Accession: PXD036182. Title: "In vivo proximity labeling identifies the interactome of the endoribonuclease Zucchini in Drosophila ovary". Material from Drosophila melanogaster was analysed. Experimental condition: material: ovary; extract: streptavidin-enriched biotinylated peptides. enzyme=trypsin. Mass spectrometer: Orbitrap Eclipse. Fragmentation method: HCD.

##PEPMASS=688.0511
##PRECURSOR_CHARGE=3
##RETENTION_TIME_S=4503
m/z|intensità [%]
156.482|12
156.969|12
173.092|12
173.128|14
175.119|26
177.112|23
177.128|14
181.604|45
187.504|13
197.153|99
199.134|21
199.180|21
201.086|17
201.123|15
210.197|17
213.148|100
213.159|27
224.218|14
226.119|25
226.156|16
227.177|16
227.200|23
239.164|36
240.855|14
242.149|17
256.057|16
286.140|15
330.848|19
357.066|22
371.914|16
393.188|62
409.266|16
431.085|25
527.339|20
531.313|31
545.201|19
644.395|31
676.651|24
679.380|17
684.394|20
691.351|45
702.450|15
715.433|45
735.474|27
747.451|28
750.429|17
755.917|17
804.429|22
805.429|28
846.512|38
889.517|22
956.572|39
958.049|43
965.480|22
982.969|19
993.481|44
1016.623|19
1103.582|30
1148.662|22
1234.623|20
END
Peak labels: 531.31 y5, 644.40 y6 +I, 715.43 y7 +A, 956.57 y10 +GAI, 201.09 b2 +AE, 993.48 b9, 1234.62 b12 +IGA, 173.09 a2, 965.48 a9
Peptide: AEMARLSSFIGAIAIGDLVK
Assignment confidence: 90%
Next best: none close
Modifications: none | Chemical formula: C92H156N24O27S | Monoisotopic mass: 2061.1292 Da | Intensity explained: 17% | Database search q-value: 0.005 | Species: Drosophila melanogaster | Stretches of unproven order: A1-E2, M3-F9, G11-A12, G16-K20